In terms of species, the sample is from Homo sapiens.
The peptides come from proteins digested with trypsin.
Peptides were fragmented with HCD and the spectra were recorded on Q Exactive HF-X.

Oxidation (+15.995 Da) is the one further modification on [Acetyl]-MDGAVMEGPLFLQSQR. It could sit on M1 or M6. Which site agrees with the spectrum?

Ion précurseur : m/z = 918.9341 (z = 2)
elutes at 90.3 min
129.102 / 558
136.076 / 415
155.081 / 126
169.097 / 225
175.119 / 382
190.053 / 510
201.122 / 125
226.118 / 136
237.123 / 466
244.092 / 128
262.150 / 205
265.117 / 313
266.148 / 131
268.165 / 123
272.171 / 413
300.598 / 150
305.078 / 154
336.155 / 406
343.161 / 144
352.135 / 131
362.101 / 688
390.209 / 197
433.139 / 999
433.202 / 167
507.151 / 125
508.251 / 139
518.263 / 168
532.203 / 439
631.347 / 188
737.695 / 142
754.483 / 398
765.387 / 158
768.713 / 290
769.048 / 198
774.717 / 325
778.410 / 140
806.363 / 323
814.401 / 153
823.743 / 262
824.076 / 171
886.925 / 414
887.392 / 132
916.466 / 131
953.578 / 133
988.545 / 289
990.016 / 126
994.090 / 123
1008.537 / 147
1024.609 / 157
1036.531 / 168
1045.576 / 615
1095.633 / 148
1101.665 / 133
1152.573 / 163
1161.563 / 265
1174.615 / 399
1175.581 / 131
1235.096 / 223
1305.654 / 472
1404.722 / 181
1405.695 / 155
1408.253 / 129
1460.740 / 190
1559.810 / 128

The modification is on M1: [Acetyl]-M[Oxidation]DGAVMEGPLFLQSQR. b_1 at 190.053, b_3 at 362.101 and b_4 at 433.139 will fit M1 but will not fit M6.

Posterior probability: 0.99
Peak labels:
y_1: 175.119
b_1: 190.053
int DGA: 244.092
int GPL: 268.165
b_2: 305.078
int DGAV: 343.161
b_3: 362.101
y_3: 390.209
b_4: 433.139
y_4: 518.263
b_5: 532.203
y_5: 631.347
y_6: 778.410
p-CH4SO 2+: 886.925
y_8: 988.545
y_9: 1045.576
y_10: 1174.615
y_11: 1305.654
y_12: 1404.722